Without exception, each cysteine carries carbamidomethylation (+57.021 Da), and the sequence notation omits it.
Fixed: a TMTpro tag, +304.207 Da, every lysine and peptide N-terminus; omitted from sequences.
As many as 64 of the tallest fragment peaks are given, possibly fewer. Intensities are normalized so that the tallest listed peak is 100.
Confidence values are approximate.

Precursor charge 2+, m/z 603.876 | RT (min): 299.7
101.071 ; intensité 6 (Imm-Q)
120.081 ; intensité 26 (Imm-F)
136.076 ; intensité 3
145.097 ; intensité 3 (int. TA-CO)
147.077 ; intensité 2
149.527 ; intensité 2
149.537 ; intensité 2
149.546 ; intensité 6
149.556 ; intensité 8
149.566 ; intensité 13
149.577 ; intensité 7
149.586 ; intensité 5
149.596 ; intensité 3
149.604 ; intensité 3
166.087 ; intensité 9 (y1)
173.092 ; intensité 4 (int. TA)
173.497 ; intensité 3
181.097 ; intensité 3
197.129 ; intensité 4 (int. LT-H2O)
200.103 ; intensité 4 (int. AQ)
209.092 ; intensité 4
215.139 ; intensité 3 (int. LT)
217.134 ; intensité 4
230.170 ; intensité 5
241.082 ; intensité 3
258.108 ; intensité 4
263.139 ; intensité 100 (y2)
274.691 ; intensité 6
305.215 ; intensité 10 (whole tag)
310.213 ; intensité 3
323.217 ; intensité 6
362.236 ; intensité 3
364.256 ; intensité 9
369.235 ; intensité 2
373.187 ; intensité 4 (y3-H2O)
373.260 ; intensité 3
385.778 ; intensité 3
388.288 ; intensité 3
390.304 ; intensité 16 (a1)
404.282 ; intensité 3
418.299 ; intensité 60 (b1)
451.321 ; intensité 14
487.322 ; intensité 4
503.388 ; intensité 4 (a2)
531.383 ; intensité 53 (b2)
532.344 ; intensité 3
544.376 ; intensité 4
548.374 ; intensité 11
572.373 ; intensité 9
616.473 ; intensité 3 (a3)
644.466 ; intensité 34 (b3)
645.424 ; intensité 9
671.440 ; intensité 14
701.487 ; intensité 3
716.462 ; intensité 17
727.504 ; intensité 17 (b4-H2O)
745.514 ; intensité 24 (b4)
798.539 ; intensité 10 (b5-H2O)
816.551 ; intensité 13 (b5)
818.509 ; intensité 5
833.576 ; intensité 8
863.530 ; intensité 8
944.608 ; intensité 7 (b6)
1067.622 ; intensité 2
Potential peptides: {"IILTAQPF": "99%"}
Mods: only the fixed ones
Explained intensity: 64%
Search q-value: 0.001
From protein: Neutral alpha-glucosidase AB (Ganab, Q8BHN3)
Position in protein: 149-156
Measured neutral mass: 1205.737 Da
Termini: one end was not made by the enzyme
Residues whose order the peaks leave open: none

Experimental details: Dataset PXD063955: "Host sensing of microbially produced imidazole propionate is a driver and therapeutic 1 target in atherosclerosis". Sample: Mus musculus. The sample was digested using trypsin. Acquisition: HCD on Orbitrap Fusion.